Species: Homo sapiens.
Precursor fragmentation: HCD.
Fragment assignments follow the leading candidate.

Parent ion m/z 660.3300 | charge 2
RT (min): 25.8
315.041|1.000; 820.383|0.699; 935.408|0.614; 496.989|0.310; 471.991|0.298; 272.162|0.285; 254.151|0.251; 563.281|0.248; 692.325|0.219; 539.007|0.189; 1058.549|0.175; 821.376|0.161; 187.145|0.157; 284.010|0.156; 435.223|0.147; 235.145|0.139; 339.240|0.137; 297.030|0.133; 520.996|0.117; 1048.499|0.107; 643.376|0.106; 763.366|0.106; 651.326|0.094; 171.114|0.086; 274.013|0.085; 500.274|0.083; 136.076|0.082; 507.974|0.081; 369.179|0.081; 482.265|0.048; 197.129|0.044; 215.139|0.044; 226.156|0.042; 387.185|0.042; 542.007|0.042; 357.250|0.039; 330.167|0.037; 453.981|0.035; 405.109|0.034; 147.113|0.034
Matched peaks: 147.11: y1 +K | 435.22: y4 +SNS | 563.28: y6 +GA | 692.33: y7 +E | 763.37: y8 +A | 820.38: y9 +G | 935.41: y10 +N(deam) | 1048.50: y11 +L | 171.11: b2 +LG | 272.16: b3 +T | 500.27: b5 +LN(deam) | 254.15: b3-18 | 482.27: b5-18 | 651.33: precursor-18^2 | 187.15: internal TL-28 | 197.13: internal TL-18 | 215.14: internal TL | 330.17: internal TLN(deam)
Possible sequences:
- LGTLN(deam)GAEGASNSK | 0.99
PTMs: deamidation on N5
Molecular formula: C53H90N16O23
Calculated monoisotopic mass: 1318.6365 Da
Cleavages seen: 9 of 13
From protein: RUN domain-containing protein 3A (RUNDC3A, Q59EK9)
Protein positions: 347-360
Species: Homo sapiens